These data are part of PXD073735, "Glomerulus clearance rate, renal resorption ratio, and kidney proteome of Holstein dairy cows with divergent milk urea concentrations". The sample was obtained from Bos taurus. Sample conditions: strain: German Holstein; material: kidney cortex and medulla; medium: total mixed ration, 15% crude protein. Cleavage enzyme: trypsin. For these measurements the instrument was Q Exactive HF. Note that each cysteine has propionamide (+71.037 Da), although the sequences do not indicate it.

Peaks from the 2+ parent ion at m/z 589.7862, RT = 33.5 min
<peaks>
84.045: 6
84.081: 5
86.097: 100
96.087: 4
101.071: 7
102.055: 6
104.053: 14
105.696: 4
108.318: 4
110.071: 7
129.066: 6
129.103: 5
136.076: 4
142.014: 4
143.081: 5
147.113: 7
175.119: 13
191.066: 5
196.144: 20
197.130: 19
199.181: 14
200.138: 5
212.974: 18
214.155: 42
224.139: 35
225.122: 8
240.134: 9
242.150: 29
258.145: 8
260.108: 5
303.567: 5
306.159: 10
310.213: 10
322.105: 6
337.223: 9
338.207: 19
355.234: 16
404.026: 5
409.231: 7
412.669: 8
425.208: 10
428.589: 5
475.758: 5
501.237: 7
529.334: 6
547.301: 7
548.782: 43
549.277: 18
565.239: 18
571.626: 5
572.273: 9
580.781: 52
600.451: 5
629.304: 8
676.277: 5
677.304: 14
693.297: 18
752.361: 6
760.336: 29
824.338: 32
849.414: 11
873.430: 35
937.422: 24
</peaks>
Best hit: QLIMQNEM[Oxidation]R
Est. probability: 95%
Elemental formula: C47H83N15O16S2 | Mass error: -0.4 ppm | Share of listed intensity explained: 57% | From protein: Plasminogen receptor with a C-terminal lysine (PLGRKT, F6Q722) | Precursor neutral mass: 1177.558 Da | Residues the ladder does not order: Q1-L2, N6-M8
Matched peaks:
mz,ion
175.119,y1
565.239,y4
693.297,y5
824.338,y6
412.669,y6++
937.422,y7
242.150,b2
355.234,b3
501.237,y4-CH4SO
676.277,y5-NH3
760.336,y6-CH4SO
224.139,b2-H2O
225.122,b2-NH3
337.223,b3-H2O
338.207,b3-NH3
101.071,a1
214.155,a2
580.781,parent-H2O++
260.108,internal-MQ
84.045,Imm-E-H2O
86.097,Imm-L/I
102.055,Imm-E
104.053,Imm-M